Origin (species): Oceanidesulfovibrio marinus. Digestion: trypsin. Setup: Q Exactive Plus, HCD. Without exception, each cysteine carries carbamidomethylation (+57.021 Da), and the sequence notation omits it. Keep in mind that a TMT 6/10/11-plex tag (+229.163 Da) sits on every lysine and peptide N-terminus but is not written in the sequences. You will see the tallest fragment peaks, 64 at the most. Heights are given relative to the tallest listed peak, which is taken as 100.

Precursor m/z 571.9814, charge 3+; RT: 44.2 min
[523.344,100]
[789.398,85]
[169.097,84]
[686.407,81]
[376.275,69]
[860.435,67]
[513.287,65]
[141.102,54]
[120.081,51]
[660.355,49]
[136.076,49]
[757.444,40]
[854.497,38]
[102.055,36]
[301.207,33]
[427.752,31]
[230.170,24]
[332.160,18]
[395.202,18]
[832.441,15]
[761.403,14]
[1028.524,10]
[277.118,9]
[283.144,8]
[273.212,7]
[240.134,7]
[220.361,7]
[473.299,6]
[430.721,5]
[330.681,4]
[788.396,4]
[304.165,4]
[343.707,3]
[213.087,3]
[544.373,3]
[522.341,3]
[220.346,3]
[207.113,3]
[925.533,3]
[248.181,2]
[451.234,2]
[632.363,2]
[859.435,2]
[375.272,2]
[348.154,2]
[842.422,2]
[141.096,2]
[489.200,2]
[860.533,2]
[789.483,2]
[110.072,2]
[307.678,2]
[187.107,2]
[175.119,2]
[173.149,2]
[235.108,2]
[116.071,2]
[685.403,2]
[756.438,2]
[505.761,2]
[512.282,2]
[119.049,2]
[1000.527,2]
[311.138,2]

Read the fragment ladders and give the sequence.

The precursor sits at m/z 571.9814 with charge 3+, so the neutral mass is 1712.922 Da.

The y series goes from the C-terminus, and its starting value is water plus a proton (19.018):
y1 376.275: +357.257 = K(+229.16)
y2 523.344: +147.069 = F
y3 686.407: +163.063 = Y
y4 757.444: +71.037 = A
y5 854.497: +97.053 = P
y6 925.533: +71.036 = A
Step from the final y ion to the whole peptide (MH+): 788.40 = an unresolved gap

Here is the b series, read from the N-terminus and starting from a proton (1.007):
b1 301.207: +300.200 = A with the terminal +229.16
b3 513.287: +212.080 = perhaps D + P (order unknown)
b4 660.355: +147.068 = F
b5 789.398: +129.043 = E
b6 860.435: +71.037 = A
b8 1028.524: +168.089 = perhaps A + P (order unknown)
Last b -> MH+ - H2O (whole peptide): 667.40 = an unresolved gap

What the steps support is A[gap 212.080]FEAPAYFK; they leave the rest open.

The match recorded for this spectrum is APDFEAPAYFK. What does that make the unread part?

The gap of 212.080 is PD, calculated 212.080.
Whole peptide: calculated 1712.918 Da, measured 1712.922.

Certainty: 0.99
Ions assigned:
y2: 523.344
b5: 789.398
int AP: 169.097
y3: 686.407
y1: 376.275
b6: 860.435
b3: 513.287
int AP-CO: 141.102
imm F: 120.081
b4: 660.355
imm Y: 136.076
y4: 757.444
y5: 854.497
imm E: 102.055
b1: 301.207
y5++: 427.752
cleaved tag: 230.170
int PAY: 332.160
a6: 832.441
a5: 761.403
b8: 1028.524
int FE: 277.118
int YF-CO: 283.144
a1: 273.212
int APA: 240.134
y3++: 343.707
int PD: 213.087
int AY-CO: 207.113
y6: 925.533
a4: 632.363
int FEA: 348.154
b6-H2O: 842.422
int PDFE: 489.200
int AY: 235.108
a8: 1000.527
int YF: 311.138